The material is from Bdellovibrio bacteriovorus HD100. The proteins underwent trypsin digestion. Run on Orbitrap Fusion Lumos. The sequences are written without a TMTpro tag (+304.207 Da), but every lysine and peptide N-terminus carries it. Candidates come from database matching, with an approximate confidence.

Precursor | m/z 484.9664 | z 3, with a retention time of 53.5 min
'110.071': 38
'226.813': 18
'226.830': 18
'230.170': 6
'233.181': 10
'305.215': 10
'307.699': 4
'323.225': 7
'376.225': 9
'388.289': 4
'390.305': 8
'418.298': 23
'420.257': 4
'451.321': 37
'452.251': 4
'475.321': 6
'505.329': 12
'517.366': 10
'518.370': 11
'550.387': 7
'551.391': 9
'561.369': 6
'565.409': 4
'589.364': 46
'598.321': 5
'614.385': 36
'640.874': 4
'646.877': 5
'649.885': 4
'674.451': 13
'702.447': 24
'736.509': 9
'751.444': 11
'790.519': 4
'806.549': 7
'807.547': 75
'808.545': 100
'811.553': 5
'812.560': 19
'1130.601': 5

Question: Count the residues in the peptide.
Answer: Residue count: 7.

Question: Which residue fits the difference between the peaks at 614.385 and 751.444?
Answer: It works out to 137.059, which fits histidine (H) (residue mass 137.059).

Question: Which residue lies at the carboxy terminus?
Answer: K, that is, lysine.

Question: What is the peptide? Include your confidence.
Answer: IGNIHYK, 99%

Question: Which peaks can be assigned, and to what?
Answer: immonium H at 110.071 | cleaved tag at 305.215 | y2 2+ at 307.699 | y3 2+ at 376.225 | a1 at 390.305 | b1 at 418.298 | b5 2+ at 420.257 | y1 at 451.321 | b2 at 475.321 | a3 at 561.369 | b3 at 589.364 | y2 at 614.385 | a4 at 674.451 | b4 at 702.447 | y3 at 751.444

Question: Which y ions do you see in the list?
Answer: y1, y2 and y3.

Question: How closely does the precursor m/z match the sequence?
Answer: Calculated m/z: 484.9655; error: +1.9 ppm.